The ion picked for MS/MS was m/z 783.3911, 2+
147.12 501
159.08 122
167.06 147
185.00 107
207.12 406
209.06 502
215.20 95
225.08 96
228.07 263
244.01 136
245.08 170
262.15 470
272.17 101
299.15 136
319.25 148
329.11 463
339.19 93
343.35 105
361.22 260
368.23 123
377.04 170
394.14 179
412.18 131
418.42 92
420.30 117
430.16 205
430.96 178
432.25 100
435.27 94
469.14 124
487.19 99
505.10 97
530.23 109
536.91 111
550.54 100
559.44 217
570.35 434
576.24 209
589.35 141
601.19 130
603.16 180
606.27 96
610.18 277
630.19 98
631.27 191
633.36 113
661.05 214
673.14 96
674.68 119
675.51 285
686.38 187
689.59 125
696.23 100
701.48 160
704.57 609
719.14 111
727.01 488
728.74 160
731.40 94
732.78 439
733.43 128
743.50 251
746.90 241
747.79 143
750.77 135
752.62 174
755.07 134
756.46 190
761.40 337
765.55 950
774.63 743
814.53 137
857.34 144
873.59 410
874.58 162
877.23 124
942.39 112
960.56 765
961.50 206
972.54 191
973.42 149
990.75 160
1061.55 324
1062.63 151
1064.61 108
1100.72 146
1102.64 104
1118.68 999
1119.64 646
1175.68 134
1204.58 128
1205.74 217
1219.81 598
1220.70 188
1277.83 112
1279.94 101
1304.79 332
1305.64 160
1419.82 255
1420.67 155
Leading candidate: TGSTTGTSPSRTAVDK (confidence 99%)
Modified residues: none | Molecular formula: C62H108N20O27 | Precursor error: -1.0 ppm | Matched intensity: 47% | Bonds covered: 13 of 15 | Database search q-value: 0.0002 | Protein match: Kelch repeat-containing protein (Ccel_1097, B8HZV6) | Position in protein: 559-574 | Measured neutral mass: 1564.768 Da | Order not fixed by the main ion series: P9-S10, R11-T12
Peak labels: y1 at 147.12, b2 at 159.08, b3-18 at 228.07, y2 at 262.15, a4 at 319.25, b4-18 at 329.11, y3 at 361.22, a5 at 420.30, b5-18 at 430.16, y4 at 432.25, b6-18 at 487.19, b6 at 505.10, b7 at 606.27, y13(2+) at 661.05, y6 at 689.59, y14(2+) at 704.57, y15(2+) at 732.78, prec-18(2+) at 774.63, y8 at 873.59, y8 13C at 874.58, y9 at 960.56, y9 13C at 961.50, y10 at 1061.55, y10 13C at 1062.63, y11 at 1118.68, y11 13C at 1119.64, b13 at 1205.74, y12 at 1219.81, y12 13C at 1220.70, b14 at 1304.79, b14 13C at 1305.64, b15 at 1419.82, b15 13C at 1420.67

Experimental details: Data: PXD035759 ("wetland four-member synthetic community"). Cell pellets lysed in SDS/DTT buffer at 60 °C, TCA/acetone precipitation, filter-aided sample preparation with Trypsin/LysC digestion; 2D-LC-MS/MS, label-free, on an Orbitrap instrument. The sample: organism: Ruminiclostridium cellulolyticum + Desulfovibrio vulgaris + Methanospirillum hungatei + Methanosaeta concilii; strain: H10 + Hildenborough + JF-1 + GP6; material: cells (quad-culture cell pellet); medium: modified VM medium with 10 g/L cellulose. The protein sample was treated with trypsin for digestion. Instrument = LTQ Orbitrap Elite; fragmentation = HCD. Fragments were measured at unit resolution, so match them within 0.5 m/z.